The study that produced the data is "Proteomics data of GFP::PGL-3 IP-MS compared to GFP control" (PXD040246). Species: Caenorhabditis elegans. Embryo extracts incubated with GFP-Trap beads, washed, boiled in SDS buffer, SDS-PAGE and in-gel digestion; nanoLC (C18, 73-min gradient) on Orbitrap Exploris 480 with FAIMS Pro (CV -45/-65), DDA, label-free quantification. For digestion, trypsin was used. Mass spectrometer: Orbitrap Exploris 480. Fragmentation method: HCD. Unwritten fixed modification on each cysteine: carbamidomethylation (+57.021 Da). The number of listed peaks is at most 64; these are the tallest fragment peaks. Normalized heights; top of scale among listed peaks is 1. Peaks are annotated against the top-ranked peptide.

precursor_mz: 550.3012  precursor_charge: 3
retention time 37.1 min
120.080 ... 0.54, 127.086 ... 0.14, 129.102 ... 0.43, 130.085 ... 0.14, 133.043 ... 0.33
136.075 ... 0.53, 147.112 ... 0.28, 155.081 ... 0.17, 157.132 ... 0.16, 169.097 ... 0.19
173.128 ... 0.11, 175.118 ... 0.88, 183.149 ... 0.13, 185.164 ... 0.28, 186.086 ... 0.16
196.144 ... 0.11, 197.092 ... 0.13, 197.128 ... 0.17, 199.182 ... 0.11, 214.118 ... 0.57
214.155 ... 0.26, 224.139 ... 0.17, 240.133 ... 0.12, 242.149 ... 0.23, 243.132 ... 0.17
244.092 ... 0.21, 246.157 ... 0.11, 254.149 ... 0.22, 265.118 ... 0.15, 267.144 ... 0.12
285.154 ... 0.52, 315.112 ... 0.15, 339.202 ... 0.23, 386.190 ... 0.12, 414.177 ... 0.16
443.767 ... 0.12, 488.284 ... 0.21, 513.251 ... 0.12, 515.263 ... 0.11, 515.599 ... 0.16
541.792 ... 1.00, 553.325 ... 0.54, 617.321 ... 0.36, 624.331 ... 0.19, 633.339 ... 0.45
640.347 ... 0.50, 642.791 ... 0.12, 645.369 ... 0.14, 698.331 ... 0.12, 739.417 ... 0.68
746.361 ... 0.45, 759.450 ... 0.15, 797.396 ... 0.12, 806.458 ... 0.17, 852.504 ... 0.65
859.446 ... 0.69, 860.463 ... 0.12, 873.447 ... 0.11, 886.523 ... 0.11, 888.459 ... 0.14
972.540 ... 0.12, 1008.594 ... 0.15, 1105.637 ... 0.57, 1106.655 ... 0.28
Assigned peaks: 133.043 immonium C(cam), 175.118 y(1), 197.092 b(2)-NH3, 214.118 b(2), 254.149 PGV internal, 267.144 b(3)-H2O, 285.154 b(3), 315.112 CPG internal, 414.177 VCPG internal, 553.325 y(10)++, 624.331 y(11)-H2O++, 633.339 y(11)++, 640.347 y(5), 698.331 b(7), 739.417 y(6), 797.396 b(8), 852.504 y(7), 1008.594 y(9), 1105.637 y(10)
Best candidate: VNAVCPGVIVTNIHR
Match probability: 0.99
Lower-ranked matches: none in contention
Error: -3.7 ppm
Matched intensity: 41%
Taxon: Caenorhabditis elegans